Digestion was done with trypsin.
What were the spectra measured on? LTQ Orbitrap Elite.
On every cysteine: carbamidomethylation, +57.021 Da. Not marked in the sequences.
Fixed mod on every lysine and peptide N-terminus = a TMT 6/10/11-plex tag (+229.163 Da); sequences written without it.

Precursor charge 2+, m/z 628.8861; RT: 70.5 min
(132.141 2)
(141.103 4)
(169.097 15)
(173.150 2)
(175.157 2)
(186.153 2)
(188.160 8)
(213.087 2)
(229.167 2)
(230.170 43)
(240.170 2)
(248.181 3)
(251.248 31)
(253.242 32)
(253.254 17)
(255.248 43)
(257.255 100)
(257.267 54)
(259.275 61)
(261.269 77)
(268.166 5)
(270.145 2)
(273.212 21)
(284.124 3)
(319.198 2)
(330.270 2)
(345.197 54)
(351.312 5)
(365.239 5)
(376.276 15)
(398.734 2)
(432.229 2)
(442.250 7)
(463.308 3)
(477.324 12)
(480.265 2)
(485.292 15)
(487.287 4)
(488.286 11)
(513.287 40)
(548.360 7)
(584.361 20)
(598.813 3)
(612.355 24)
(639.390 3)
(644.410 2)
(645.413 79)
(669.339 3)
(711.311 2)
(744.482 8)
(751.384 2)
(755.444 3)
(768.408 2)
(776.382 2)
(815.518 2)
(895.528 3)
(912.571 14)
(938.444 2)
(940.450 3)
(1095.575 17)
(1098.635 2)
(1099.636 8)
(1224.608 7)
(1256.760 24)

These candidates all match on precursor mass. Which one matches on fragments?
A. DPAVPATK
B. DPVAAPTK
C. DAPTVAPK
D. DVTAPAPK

Candidate A. Looking at matched b and y ions, we get 11 for A, 8 for B, 5 for C and 3 for D.

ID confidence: very high
Peaks accounted for: intact tag at 230.17; int. PAV at 268.17; int. PAT at 270.15; b1+ at 345.20; y1+ at 376.28; b2+ at 442.25; y2+ at 477.32; a3+ at 485.29; b3+ at 513.29; y3+ at 548.36; a4+ at 584.36; b4+ at 612.36; y4+ at 645.41; y5+ at 744.48; y6+ at 815.52; y7+ at 912.57; parent+ at 1256.76